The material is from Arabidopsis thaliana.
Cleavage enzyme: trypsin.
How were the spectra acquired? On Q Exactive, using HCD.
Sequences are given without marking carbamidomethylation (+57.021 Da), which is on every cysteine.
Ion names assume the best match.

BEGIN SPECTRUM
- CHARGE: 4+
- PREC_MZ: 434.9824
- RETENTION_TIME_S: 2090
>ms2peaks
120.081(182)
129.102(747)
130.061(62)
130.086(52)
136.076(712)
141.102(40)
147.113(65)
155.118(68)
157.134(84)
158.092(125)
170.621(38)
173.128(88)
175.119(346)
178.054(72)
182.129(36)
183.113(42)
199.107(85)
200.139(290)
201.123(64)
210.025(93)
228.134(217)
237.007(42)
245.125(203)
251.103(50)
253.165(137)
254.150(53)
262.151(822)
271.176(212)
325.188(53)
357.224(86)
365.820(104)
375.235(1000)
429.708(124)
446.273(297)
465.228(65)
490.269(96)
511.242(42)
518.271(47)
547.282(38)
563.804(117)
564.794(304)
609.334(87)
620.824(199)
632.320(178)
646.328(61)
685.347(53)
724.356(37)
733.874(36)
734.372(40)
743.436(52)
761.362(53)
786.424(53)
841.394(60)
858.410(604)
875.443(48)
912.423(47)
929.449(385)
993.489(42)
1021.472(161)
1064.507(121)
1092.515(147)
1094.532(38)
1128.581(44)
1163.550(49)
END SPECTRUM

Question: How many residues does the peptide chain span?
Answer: Number of residues: 15.

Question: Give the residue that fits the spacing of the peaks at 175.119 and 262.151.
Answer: Peak-to-peak difference 87.032; matches serine (S), residue mass 87.032.

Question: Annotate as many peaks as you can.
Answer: immonium F (120.081), immonium Y (136.076), y_1-NH3 (158.092), internal-IS-CO (173.128), y_1 (175.119), b_2-H2O (182.129), b_2-NH3 (183.113), b_2 (200.139), internal-IS (201.123), y_2-NH3 (245.125), b_3-H2O (253.165), b_3-NH3 (254.150), y_2 (262.151), b_3 (271.176), y_3-H2O (357.224), y_3 (375.235), y_4 (446.273), y_8++ (490.269), internal-FRVD (518.271), y_9++ (563.804), b_10++ (564.794), y_5 (609.334), y_10++ (620.824), b_11++ (646.328), y_11++ (685.347), y_6 (724.356), y_12++ (733.874), y_12++ M+1 (734.372), b_10 (1128.581)

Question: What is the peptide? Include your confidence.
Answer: AKAPENFRVDYAISR, probability 99%

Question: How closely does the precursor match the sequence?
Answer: Theory gives m/z 434.9824; the error is then 0.0 ppm.